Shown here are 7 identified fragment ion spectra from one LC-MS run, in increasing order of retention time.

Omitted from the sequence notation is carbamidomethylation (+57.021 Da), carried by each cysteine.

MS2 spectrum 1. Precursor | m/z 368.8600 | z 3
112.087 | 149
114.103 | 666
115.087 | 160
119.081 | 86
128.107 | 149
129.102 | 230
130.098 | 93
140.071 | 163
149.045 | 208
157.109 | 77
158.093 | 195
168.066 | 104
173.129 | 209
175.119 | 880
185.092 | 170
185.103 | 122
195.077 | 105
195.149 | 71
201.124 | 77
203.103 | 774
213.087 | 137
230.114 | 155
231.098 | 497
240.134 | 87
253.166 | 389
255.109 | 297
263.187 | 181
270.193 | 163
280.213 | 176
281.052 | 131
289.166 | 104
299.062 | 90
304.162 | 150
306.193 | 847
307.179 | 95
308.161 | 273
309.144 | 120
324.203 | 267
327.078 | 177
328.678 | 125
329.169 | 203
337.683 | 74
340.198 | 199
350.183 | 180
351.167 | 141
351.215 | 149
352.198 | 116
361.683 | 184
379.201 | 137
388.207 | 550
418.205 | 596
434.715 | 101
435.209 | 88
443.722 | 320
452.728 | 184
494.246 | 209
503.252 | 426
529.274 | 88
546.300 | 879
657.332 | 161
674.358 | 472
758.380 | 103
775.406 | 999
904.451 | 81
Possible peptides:
#1 VTETQKNER (secure)
Modifications: none; Bond coverage: 8 of 8
Ion assignments:
112.087  Imm-R-NH3
157.109  y1-H2O
158.093  y1-NH3
173.129  a2
175.119  y1
201.124  b2
203.103  int TE-CO
213.087  int TE-H2O
230.114  int TQ
231.098  int TE
304.162  y2
328.678  y5-H2O 2+
329.169  y5-NH3 2+
337.683  y5 2+
379.201  y6-H2O 2+
388.207  y6 2+
418.205  y3
443.722  y7-H2O 2+
452.728  y7 2+
494.246  y8-H2O 2+
503.252  y8 2+
529.274  y4-NH3
546.300  y4
657.332  y5-NH3
674.358  y5
758.380  y6-NH3
775.406  y6
904.451  y7

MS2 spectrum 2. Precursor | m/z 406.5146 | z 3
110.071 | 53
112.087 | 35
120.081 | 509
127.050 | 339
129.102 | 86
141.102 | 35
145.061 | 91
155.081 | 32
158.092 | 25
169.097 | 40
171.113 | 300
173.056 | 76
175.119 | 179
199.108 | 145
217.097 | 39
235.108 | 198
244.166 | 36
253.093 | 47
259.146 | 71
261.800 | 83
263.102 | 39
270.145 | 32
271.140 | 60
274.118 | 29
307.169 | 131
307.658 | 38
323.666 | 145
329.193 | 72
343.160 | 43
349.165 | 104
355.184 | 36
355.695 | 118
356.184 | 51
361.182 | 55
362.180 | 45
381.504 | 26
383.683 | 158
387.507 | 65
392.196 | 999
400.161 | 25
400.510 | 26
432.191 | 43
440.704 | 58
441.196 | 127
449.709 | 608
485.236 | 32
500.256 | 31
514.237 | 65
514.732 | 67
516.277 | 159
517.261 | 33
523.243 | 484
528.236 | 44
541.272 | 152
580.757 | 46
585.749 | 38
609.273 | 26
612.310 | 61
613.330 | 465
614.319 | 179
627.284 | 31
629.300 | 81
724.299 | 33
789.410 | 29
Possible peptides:
#1 GDFN(deam)HERGER (secure)
Modifications: deamidation on N4; Bond coverage: 8 of 9
Ion assignments:
110.071  Imm-H
112.087  Imm-R-NH3
120.081  Imm-F
145.061  a2
158.092  y1-NH3
173.056  b2
175.119  y1
235.108  int DF-CO
253.093  int N(deam)H
259.146  y4 2+
263.102  int DF
323.666  y5 2+
349.165  y8 3+
361.182  y3
383.683  y6-NH3 2+
387.507  y9 3+
392.196  y6 2+
400.161  int FN(deam)H
400.510  p-H2O 3+
440.704  y7-H2O 2+
441.196  y7-NH3 2+
449.709  y7 2+
500.256  y4-NH3
514.237  y8-H2O 2+
514.732  y8-NH3 2+
523.243  y8 2+
580.757  y9 2+
629.300  y5-NH3

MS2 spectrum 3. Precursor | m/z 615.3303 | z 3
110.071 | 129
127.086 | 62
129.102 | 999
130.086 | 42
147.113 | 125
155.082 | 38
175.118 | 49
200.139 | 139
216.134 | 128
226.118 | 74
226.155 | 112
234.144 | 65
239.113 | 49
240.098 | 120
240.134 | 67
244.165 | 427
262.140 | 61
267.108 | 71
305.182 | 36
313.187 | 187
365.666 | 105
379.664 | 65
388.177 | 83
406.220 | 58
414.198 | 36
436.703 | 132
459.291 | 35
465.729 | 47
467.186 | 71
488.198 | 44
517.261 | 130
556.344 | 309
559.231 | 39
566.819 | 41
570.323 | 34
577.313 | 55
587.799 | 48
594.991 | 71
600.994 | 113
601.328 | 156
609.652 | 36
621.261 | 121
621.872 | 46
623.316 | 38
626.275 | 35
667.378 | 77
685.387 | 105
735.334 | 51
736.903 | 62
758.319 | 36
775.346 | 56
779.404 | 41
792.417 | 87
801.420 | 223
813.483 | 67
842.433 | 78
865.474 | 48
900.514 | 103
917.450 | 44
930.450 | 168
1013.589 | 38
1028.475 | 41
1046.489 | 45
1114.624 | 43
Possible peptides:
#1 (carb)-AKEDDKTLSKEPSKPK (secure)
Modifications: carbamylation on the N-terminus; Bond coverage: 12 of 15
Ion assignments:
129.102  y1-H2O
130.086  y1-NH3
147.113  y1
226.118  b2-NH3
226.155  y2-H2O
244.165  y2
313.187  int PSK
459.291  y4
488.198  int KEDD
556.344  y5
577.313  y15 3+
609.652  p-NH3 3+
621.872  y11 2+
667.378  y6-H2O
685.387  y6
736.903  y13 2+
792.417  y14-H2O 2+
801.420  y14 2+
813.483  y7
865.474  y15 2+
900.514  y8
1013.589  y9

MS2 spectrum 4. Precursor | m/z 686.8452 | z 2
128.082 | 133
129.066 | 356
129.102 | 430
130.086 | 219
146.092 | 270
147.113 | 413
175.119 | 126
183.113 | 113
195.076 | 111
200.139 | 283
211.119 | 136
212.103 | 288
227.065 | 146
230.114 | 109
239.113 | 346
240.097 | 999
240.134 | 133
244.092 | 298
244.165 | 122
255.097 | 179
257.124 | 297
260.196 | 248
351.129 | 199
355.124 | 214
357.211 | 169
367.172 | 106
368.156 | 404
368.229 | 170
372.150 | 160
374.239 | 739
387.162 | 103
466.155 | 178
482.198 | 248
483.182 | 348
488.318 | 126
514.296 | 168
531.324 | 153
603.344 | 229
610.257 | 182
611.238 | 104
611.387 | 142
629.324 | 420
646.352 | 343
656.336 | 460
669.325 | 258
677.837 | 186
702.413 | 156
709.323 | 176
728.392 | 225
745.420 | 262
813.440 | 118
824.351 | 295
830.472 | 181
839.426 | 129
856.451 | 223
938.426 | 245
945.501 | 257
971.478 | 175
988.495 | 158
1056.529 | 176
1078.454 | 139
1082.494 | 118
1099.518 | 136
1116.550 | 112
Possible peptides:
#1 QQQDQVDRN(deam)IK (probable)
#2 QQQDQVDR(cit)NIK (outside chance)
The peaks do not settle the modification site.
Modifications: deamidation on N9; Bond coverage: 6 of 10
Ion assignments, taking the likeliest candidate:
129.102  y1-H2O
130.086  y1-NH3
147.113  y1
239.113  b2-H2O
240.097  b2-NH3
244.092  int QD
257.124  b2
260.196  y2
357.211  y3-H2O
367.172  b3-H2O
368.156  b3-NH3
372.150  int QQD
387.162  int DRN(deam)
482.198  b4-H2O
483.182  b4-NH3
514.296  y4-NH3
531.324  y4
610.257  b5-H2O
611.238  b5-NH3
629.324  y5-NH3
646.352  y5
677.837  p-H2O 2+
709.323  b6-H2O
728.392  y6-NH3
745.420  y6
824.351  b7-H2O
856.451  y7-NH3
971.478  y8-NH3

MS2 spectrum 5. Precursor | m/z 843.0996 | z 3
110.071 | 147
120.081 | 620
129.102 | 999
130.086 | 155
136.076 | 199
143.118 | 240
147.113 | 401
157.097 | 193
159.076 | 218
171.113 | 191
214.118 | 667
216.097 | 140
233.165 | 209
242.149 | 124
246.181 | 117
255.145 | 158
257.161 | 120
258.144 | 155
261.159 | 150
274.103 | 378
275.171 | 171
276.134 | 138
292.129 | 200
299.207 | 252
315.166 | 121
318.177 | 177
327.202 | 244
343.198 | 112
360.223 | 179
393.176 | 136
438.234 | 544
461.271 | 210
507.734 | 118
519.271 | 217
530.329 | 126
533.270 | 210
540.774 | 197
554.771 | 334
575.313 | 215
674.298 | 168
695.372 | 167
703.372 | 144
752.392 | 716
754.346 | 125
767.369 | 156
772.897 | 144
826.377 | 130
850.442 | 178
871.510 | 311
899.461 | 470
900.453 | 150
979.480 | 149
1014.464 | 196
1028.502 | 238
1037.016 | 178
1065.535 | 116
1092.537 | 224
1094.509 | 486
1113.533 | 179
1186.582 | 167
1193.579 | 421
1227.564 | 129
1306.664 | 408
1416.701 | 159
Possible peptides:
#1 (carb)-LGIQTDDKGHIIVDEFQNTNVK (secure)
Modifications: carbamylation on the N-terminus; Bond coverage: 16 of 21
Ion assignments:
110.071  Imm-H
120.081  Imm-F
129.102  a1
130.086  y1-NH3
143.118  int GI-CO
147.113  y1
157.097  b1
171.113  int GI
214.118  b2
216.097  int NT
242.149  int IQ
246.181  y2
276.134  int FQ
299.207  a3
315.166  int TNV
327.202  b3
343.198  y3-NH3
360.223  y3
438.234  b4-NH3
461.271  y4
554.771  b10 2+
575.313  y5
703.372  y6
850.442  y7
979.480  y8
1028.502  y18-NH3 2+
1037.016  y18 2+
1092.537  y19-NH3 2+
1094.509  y9
1193.579  y10
1306.664  y11

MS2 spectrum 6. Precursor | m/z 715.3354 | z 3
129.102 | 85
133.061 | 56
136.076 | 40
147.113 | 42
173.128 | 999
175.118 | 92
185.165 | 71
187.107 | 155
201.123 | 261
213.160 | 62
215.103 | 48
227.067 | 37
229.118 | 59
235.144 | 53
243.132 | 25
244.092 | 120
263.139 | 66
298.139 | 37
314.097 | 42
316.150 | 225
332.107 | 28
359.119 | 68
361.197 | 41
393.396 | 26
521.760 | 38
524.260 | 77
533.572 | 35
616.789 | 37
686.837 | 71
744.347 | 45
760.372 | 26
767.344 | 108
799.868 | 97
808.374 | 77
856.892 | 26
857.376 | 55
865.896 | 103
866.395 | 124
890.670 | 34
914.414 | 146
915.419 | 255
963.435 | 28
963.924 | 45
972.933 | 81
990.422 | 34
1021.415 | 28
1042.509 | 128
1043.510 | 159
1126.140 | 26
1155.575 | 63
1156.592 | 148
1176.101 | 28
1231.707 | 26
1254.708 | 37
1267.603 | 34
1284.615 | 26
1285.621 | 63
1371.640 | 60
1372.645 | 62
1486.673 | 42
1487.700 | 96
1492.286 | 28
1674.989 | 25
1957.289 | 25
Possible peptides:
#1 SLDVNQ(deam)DSELKFNEYWR (probable)
#2 SLDVN(deam)QDSELKFNEYWR (outside chance)
The peaks do not settle the modification site.
Modifications: deamidation on Q6; Bond coverage: 9 of 16
Ion assignments, taking the likeliest candidate:
136.076  Imm-Y
173.128  a2
175.118  y1
187.107  int DV-CO
201.123  b2
215.103  int DV
229.118  int LD
243.132  int EL
244.092  int NQ(deam)
298.139  b3-H2O
314.097  int Q(deam)DS-H2O
316.150  b3
332.107  int Q(deam)DS
359.119  int NQ(deam)D
361.197  y2
521.760  y7 2+
524.260  y3
767.344  y5
808.374  y12 2+
914.414  y6
963.435  y15-H2O 2+
963.924  y15-NH3 2+
1042.509  y7
1043.510  y7 iso1
1267.603  y9-NH3

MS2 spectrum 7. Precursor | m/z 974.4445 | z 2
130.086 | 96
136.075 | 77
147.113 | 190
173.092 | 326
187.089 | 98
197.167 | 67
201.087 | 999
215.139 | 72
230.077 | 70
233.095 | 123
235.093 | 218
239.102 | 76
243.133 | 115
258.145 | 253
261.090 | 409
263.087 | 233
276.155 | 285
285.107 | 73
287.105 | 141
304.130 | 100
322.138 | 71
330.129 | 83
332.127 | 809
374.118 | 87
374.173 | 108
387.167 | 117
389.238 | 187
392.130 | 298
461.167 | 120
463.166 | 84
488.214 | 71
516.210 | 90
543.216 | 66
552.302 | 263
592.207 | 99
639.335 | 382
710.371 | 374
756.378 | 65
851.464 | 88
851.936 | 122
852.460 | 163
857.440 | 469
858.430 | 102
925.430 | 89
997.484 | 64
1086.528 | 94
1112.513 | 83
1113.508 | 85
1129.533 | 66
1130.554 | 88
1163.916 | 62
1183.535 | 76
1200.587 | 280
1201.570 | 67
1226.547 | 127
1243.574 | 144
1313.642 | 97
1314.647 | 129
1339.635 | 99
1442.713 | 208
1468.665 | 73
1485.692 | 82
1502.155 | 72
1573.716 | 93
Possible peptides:
#1 AEMMELNDR(cit)FASYIEK (secure)
Modifications: citrullination on R9; Bond coverage: 11 of 15
Ion assignments:
130.086  y1-NH3
136.075  Imm-Y
147.113  y1
173.092  a2
201.087  b2
215.139  int EL-CO
230.077  int ND
233.095  int EM-CO
235.093  int MM-CO
243.133  int EL
258.145  y2-H2O
261.090  int EM
263.087  int MM
276.155  y2
304.130  a3
322.138  int ASY
332.127  b3
374.118  int EMM-H2O
374.173  int MEL
389.238  y3
392.130  int EMM
463.166  b4
488.214  int MELN
552.302  y4
592.207  b5
639.335  y5
710.371  y6
857.440  y7
1112.513  y9-NH3
1113.508  y9-NH3 iso1

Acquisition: In terms of species, the sample is from Homo sapiens. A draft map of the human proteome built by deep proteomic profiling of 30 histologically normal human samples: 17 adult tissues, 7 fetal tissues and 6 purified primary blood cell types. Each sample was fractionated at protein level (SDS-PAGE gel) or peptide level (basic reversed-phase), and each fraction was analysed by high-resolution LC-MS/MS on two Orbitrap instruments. Recorded for this sample: clinical group: histologically normal; time: adult; material: spinal cord; extract: basic reversed-phase peptide fractionation; method: basic reversed-phase fractionation, LTQ Orbitrap Elite; fraction: 09. For digestion, trypsin was used. MS2 fragmentation method: HCD.